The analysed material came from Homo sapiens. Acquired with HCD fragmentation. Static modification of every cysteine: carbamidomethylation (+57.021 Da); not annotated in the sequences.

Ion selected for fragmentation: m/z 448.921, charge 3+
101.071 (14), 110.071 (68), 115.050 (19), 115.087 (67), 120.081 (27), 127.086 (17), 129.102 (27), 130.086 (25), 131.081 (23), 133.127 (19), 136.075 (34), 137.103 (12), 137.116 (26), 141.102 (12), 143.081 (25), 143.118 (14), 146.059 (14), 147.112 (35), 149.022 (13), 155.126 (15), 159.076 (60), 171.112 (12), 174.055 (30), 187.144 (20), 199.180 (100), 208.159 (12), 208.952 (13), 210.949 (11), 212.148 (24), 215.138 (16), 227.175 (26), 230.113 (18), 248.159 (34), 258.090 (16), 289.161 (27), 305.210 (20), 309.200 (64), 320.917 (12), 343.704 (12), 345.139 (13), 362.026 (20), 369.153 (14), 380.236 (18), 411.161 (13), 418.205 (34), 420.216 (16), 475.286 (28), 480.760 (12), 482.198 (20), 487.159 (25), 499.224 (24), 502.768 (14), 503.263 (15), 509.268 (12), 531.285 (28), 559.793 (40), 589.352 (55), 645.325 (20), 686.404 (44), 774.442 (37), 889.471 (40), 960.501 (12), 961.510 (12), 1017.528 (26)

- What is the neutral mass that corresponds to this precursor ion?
  Take the m/z, subtract 1.00728, multiply what remains by 3, and you get 1343.741 Da.

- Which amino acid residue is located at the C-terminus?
  Asparagine, i.e. N.

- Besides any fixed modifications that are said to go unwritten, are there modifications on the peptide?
  No modification to report.

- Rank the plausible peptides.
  {"ILTGADGKNLTKN": "almost certain"}

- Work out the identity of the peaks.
  199.180: a(2); 559.793: y(11)^2; 889.471: y(8); 774.442: y(7); 475.286: y(4); 227.175: b(2); 1017.528: y(10); 131.081: y(2)^2; 115.050: y(1)-H2O; 230.113: int(TGA); 345.139: int(TGAD); 480.760: y(9)^2; 961.510: y(9)+i; 509.268: y(10)^2; 960.501: y(9)

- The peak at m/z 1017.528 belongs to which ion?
  m/z 1017.528 represents y(10), namely the last 10 residues (GADGKNLTKN), charge 1+.